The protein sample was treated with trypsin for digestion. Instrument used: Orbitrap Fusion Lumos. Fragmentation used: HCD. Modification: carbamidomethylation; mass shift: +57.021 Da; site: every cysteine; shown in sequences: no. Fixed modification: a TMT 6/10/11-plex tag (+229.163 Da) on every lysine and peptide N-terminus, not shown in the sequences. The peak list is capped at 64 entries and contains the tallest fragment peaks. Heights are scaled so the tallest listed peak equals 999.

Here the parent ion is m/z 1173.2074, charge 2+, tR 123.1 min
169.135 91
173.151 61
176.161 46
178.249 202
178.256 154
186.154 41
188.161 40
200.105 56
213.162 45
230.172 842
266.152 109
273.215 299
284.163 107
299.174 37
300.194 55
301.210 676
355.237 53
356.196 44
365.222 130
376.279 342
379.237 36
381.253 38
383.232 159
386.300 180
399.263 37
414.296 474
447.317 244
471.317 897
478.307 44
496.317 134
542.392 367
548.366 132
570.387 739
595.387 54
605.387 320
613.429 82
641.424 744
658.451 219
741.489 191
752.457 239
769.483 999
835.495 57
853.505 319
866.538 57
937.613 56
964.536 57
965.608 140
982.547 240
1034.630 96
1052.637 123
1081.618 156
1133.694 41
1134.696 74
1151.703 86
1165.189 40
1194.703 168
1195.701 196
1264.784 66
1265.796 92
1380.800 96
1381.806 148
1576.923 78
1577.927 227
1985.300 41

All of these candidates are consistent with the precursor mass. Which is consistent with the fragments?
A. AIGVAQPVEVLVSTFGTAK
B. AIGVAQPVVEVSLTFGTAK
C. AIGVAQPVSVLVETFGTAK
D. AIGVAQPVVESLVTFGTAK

Which one? C, AIGVAQPVSVLVETFGTAK. The b and y ions that match come to 16 for A, 16 for B, 22 for C and 16 for D.

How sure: 0.99
What each peak is: int(AQ) 200.105 | int(VL) 213.162 | cleaved tag 230.172 | int(PVS-H2O) 266.152 | a1 273.215 | int(PVS) 284.163 | int(VAQ) 299.174 | int(SVL) 300.194 | b1 301.210 | int(GVAQ) 356.196 | y1 376.279 | int(PVSV) 383.232 | a2 386.300 | int(VSVL) 399.263 | b2 414.296 | y2 447.317 | b3 471.317 | int(PVSVL) 496.317 | a4 542.392 | y3 548.366 | b4 570.387 | int(PVSVLV) 595.387 | y4 605.387 | a5 613.429 | b5 641.424 | a6 741.489 | y5 752.457 | b6 769.483 | y6-H2O 835.495 | y6 853.505 | b7 866.538 | a8 937.613 | y7-H2O 964.536 | b8 965.608 | y7 982.547 | b9-H2O 1034.630 | b9 1052.637 | y8 1081.618 | b10-H2O 1133.694 | b10 1151.703 | y9 1194.703 | y9+i 1195.701 | b11 1264.784 | b11+i 1265.796 | y11 1380.800 | y11+i 1381.806 | y13 1576.923